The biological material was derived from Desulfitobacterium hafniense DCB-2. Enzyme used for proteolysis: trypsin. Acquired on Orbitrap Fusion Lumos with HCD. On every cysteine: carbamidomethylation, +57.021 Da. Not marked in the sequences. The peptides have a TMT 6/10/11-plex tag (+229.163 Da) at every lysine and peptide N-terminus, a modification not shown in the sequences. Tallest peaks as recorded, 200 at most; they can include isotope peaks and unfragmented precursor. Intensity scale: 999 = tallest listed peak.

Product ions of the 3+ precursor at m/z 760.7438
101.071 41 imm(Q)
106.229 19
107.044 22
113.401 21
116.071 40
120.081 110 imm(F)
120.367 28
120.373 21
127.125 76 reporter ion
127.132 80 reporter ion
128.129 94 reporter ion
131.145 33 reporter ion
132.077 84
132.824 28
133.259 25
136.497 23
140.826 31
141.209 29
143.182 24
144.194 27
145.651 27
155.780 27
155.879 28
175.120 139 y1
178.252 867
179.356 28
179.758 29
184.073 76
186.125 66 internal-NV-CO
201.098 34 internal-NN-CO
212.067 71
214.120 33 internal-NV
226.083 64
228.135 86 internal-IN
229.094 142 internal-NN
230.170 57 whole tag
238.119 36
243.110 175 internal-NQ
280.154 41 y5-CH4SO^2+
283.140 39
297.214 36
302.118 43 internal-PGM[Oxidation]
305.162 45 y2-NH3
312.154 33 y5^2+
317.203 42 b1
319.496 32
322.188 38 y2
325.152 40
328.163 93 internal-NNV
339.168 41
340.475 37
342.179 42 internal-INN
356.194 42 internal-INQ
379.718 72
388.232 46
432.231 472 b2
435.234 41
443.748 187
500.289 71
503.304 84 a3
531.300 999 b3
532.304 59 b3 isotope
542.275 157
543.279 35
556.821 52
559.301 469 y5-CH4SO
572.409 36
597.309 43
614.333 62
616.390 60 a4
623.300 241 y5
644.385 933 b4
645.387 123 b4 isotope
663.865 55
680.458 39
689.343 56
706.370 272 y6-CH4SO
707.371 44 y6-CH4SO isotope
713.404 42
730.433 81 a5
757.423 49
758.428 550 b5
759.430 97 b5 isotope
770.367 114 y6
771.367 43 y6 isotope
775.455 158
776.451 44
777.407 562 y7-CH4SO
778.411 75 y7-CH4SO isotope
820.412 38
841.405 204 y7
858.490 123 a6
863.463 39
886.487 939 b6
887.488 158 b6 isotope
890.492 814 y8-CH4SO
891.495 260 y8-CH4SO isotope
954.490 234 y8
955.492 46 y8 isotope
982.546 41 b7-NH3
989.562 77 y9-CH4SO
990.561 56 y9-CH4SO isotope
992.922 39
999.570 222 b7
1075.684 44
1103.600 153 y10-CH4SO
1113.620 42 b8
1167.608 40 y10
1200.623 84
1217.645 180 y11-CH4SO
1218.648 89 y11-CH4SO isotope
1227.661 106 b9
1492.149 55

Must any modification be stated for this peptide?
Yes. To be listed: oxidation on M16.

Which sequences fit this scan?
SDVINQINNVLAFPGM[Oxidation]FR 0.99

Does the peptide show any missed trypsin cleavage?
The peptide contains none.

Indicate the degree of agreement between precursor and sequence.
The calculated m/z equals 760.7385; accordingly, the error equals +7.0 ppm.